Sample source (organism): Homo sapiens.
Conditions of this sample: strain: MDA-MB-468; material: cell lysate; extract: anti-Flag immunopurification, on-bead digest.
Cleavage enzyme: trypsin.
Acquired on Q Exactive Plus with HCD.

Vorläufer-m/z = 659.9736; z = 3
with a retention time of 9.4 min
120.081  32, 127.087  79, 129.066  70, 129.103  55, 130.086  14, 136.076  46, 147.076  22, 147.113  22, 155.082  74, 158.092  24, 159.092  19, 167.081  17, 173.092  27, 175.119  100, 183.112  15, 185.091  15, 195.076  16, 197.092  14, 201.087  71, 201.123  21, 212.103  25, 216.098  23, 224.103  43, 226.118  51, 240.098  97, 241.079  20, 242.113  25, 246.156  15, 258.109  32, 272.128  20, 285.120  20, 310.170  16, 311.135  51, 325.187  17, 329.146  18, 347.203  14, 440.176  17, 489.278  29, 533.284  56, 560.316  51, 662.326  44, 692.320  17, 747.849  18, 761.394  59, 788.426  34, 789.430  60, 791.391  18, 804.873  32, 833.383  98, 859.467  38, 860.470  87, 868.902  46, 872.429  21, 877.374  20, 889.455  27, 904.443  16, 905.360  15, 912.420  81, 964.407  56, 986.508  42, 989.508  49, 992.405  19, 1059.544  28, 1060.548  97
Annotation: nothing assigned
Peptide: no peptide assigned